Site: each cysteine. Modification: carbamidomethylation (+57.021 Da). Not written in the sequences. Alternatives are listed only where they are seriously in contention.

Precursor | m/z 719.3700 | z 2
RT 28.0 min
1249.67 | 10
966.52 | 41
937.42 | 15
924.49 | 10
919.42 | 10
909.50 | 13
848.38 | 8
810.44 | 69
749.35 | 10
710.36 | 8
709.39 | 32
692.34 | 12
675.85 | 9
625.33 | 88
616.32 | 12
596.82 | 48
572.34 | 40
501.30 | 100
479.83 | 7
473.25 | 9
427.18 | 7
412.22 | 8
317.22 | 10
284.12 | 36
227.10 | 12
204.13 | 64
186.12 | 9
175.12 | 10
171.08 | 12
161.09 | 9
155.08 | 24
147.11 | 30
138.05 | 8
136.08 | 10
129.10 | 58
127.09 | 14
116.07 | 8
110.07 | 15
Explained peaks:
- 147.11: y1
- 204.13: y2
- 317.22: y3
- 501.30: y5
- 572.34: y6
- 709.39: y7
- 810.44: y8
- 909.50: y9
- 966.52: y10
- 596.82: y12^2
- 1249.67: y13
- 625.33: y13^2
- 675.85: y14^2
- 937.42: b10
- 129.10: y1-H2O
- 186.12: y2-H2O
- 616.32: y13-H2O^2
- 171.08: b2-H2O
- 848.38: b9-H2O
- 919.42: b10-H2O
- 161.09: a2
- 710.36: p-H2O^2
- 127.09: int GP-CO
- 155.08: int GP
- 227.10: int PE
- 284.12: int GPE
- 110.07: imm(H)
Interpretation: STGPEGVTHAPSLGK
Est. probability: 0.99
Modifications: none
Calculated mass: 1436.7260 Da
Precursor error: -0.4 ppm
Share of listed intensity explained: 89%
Bonds covered: 12 of 14
Protein: Fibulin-2 (FBLN2, P98095)
Location: 350-364
Taxon: Homo sapiens
Measured neutral mass: 1436.725 Da
Residues whose order the peaks leave open: P4-E5, P11-S12

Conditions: Source species: Homo sapiens. Recorded for this sample: material: saphenous vein tissue; clinical group: normal saphenous vein; extract: 4 M guanidine hydrochloride extract. Peptides were produced with trypsin as the protease. Acquired with HCD fragmentation.